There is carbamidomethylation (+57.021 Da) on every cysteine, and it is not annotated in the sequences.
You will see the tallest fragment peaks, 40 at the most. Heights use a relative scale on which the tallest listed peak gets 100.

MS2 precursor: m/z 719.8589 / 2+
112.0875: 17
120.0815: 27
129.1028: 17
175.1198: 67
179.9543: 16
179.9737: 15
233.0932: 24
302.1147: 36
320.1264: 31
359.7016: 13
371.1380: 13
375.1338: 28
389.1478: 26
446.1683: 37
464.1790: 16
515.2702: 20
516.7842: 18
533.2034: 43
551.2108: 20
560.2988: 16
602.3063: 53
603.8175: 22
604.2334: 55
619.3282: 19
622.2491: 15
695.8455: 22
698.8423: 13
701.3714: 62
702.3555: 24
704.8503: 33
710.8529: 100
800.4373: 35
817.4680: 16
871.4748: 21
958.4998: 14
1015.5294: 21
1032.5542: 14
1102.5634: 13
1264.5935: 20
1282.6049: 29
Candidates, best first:
  [Formyl]-GFSSGSAVVSGGSRR [0.90]
Molecular formula: C58H95N21O22
Monoisotopic mass: 1437.6961 Da
Error: +5.0 ppm
Matched intensity: 81%
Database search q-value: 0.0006
Neutral mass: 1437.703 Da
Peaks accounted for:
112.0875: 17 (R-NH3 immonium)
120.0815: 27 (F immonium)
129.1028: 17 (?)
175.1198: 67 (y1)
179.9543: 16 (?)
179.9737: 15 (?)
233.0932: 24 (b2)
302.1147: 36 (b3-H2O)
320.1264: 31 (b3)
359.7016: 13 (y7^2+)
371.1380: 13 (?)
375.1338: 28 (?)
389.1478: 26 (b4-H2O)
446.1683: 37 (b5-H2O)
464.1790: 16 (b5)
515.2702: 20 (y5-NH3)
516.7842: 18 (y11^2+)
533.2034: 43 (b6-H2O)
551.2108: 20 (b6)
560.2988: 16 (y12^2+)
602.3063: 53 (y6-NH3)
603.8175: 22 (y13^2+)
604.2334: 55 (b7-H2O)
619.3282: 19 (y6)
622.2491: 15 (b7)
695.8455: 22 (?)
698.8423: 13 (?)
701.3714: 62 (y7-NH3)
702.3555: 24 (?)
704.8503: 33 (?)
710.8529: 100 (precursor-H2O^2+)
800.4373: 35 (y8-NH3)
817.4680: 16 (y8)
871.4748: 21 (y9-NH3)
958.4998: 14 (y10-NH3)
1015.5294: 21 (y11-NH3)
1032.5542: 14 (y11)
1102.5634: 13 (y12-NH3)
1264.5935: 20 (b14)
1282.6049: 29 (?)

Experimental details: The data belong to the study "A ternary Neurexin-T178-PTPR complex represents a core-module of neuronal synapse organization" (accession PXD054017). Species listed for the study: Mus musculus and Rattus norvegicus. Peptides were produced with trypsin as the protease. Fragmentation = HCD.